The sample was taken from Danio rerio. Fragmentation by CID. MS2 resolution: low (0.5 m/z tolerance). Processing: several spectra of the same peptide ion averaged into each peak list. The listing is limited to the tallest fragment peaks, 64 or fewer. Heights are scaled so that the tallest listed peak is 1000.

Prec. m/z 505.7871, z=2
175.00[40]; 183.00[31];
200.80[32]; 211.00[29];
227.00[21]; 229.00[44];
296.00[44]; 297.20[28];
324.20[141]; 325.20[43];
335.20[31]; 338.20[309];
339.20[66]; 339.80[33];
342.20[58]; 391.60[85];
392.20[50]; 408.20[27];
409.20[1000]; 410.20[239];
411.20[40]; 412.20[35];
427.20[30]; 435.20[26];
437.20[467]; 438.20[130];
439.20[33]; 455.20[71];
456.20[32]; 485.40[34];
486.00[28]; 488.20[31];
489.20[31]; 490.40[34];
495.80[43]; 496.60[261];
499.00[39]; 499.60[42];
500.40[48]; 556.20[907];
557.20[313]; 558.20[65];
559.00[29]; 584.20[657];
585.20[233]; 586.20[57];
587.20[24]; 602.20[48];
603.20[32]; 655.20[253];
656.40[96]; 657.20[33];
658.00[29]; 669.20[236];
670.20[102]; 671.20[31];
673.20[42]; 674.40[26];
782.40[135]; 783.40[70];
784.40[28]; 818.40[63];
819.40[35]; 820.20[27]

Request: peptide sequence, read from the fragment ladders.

The precursor has m/z 505.7871 and charge 2+, which gives a neutral mass of 1009.560 Da.

Take water plus a proton (19.018) as the start and read the y series from the C-terminus:
y1 175.00: +155.98 = R
y2 338.20: +163.20 = Y
y3 409.20: +71.00 = A
y4 556.20: +147.00 = F
y5 669.20: +113.00 = L/I
y6 782.40: +113.20 = L/I
Last y -> MH+ (whole peptide): 228.17 = a gap that fits D + L/I, or E + V, or M + P, or N + N (order open)

b ions read from the N-terminal end; the starting point is a proton (1.007):
b2 229.00: +227.99 = a gap that fits D + L/I, or E + V, or M + P, or N + N (order open)
b3 342.20: +113.20 = L/I
b4 455.20: +113.00 = L/I

What the steps support is [gap 227.99]LLFAYR; they leave the rest open. I and L are not distinguished.

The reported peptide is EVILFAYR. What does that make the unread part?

- EV: calculated 228.111, observed 227.99
Whole peptide: calculated 1009.560 Da, measured 1009.560.

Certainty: secure, 99%
Assigned peaks:
y1 175.00
b2-H2O 211.00
b2 229.00
b3-H2O 324.20
y2 338.20
b3 342.20
y6++ 391.60
y3 409.20
y3 13C 410.20
a4 427.20
b4-H2O 437.20
b4-H2O 13C 438.20
b4 455.20
precursor-H2O++ 496.60
y4 556.20
y4 13C 557.20
b5-H2O 584.20
b5-H2O 13C 585.20
b6-H2O 655.20
y5 669.20
y5 13C 670.20
y6 782.40
y6 13C 783.40
b7-H2O 818.40
b7-H2O 13C 819.40